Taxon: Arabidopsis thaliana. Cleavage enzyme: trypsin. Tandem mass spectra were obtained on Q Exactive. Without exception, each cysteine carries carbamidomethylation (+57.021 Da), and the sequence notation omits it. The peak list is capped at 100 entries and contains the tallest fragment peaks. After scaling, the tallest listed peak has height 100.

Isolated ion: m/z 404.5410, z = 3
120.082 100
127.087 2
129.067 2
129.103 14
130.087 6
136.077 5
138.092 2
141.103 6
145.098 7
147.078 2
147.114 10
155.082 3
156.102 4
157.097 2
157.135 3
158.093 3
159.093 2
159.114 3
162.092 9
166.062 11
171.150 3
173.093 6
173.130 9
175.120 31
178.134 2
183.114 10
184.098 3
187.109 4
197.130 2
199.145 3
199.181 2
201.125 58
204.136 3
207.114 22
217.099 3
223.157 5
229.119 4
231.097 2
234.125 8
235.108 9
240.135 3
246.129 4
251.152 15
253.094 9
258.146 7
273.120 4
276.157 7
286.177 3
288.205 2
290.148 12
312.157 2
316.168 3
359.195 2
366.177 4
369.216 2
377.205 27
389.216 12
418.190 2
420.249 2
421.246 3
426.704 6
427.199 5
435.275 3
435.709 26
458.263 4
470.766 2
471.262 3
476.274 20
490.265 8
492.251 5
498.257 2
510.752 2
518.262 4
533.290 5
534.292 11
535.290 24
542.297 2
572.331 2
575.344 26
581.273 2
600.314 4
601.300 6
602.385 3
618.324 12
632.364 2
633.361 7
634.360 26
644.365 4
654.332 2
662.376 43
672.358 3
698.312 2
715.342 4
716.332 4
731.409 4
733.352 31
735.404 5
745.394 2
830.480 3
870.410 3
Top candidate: DLIHDQTVDR
ID confidence: very strong, 99%
PTMs: none | Elemental formula: C50H82N16O19 | Calculated mass: 1210.5942 Da | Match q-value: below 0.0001
Peak assignments: 158.093: y1-NH3 | 175.120: y1 | 201.125: a2 | 229.119: b2 | 240.135: b4 2+ | 273.120: y2-NH3 | 290.148: y2 | 366.177: internal IHD | 389.216: y3 | 426.704: y7-H2O 2+ | 427.199: y7-NH3 2+ | 435.709: y7 2+ | 490.265: y4 | 492.251: y8 2+ | 600.314: y5-H2O | 601.300: y5-NH3 | 618.324: y5 | 715.342: y6-H2O | 733.352: y6 | 870.410: y7